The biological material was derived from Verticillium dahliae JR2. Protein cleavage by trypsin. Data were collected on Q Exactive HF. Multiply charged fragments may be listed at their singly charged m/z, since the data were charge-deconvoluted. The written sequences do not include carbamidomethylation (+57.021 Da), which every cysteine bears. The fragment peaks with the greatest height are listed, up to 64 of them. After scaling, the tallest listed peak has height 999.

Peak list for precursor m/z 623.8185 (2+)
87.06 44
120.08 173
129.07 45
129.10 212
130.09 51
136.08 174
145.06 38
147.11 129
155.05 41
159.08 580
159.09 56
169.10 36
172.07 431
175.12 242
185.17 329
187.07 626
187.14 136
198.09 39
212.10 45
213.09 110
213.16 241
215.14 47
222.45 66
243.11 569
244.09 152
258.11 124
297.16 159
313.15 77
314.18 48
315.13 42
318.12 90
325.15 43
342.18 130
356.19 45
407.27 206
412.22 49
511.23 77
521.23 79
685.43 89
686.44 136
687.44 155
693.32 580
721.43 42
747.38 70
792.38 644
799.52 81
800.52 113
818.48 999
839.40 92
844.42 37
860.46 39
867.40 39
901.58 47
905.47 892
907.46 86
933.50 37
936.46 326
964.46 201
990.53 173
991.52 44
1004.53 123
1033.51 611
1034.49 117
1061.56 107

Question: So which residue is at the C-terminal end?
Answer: That is arginine (R).

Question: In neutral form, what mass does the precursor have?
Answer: The neutral mass is 1245.622 Da, from (m/z − 1.00728) × 2.

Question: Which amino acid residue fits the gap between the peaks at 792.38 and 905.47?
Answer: For a gap of 113.09, the match is leucine or isoleucine (L/I), with residue mass 113.08.

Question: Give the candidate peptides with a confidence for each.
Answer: GNAVLVATWCR
Estimated confidence: 90%
Could also be: none found

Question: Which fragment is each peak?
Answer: 175.12 [y1] | 521.23 [y3] | 693.32 [y5] | 792.38 [y6] | 905.47 [y7] | 1004.53 [y8] | 172.07 [b2] | 243.11 [b3] | 342.18 [b4] | 318.12 [y2-NH3] | 155.05 [b2-NH3] | 325.15 [b4-NH3] | 314.18 [a4] | 87.06 [imm. N] | 159.09 [imm. W]